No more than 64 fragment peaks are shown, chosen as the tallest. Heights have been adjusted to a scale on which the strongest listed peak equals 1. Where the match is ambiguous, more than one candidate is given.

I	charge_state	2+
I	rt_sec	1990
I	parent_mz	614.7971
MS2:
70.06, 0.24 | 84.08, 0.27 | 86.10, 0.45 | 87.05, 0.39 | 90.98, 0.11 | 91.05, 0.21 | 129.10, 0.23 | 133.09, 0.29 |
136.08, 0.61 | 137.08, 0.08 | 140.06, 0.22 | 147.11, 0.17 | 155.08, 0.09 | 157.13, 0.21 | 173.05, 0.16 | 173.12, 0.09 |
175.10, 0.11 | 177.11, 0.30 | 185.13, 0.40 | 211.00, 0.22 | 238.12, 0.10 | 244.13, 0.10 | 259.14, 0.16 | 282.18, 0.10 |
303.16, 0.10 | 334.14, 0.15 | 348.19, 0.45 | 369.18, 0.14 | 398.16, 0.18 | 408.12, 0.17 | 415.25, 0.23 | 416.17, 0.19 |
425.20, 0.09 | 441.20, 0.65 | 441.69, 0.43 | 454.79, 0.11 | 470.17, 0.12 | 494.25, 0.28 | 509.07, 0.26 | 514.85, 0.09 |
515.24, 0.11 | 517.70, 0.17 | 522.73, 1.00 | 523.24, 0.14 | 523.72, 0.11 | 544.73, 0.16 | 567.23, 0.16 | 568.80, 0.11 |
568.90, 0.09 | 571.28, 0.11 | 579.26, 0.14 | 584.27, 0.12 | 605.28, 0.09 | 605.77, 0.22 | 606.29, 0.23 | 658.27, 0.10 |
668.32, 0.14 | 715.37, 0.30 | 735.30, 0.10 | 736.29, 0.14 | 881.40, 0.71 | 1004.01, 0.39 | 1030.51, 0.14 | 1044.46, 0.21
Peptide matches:
1. AIYPGGSSAYDK (0.40)
Precursor neutral mass: 1227.580 Da
Annotation:
* 84.08 = imm. K-NH3
* 86.10 = imm. L/I
* 136.08 = imm. Y
* 147.11 = y1
* 157.13 = a2
* 185.13 = b2
* 244.13 = y2-H2O
* 348.19 = b3
* 425.20 = y3
* 441.20 = y9^2
* 522.73 = y10^2
* 881.40 = y9
* 1044.46 = y10

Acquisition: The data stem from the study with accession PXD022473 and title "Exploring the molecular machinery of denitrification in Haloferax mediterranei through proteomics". Sampled organism(s): Haloferax mediterranei ATCC 33500. Digestion was done with trypsin. MS/MS fragmentation: CID.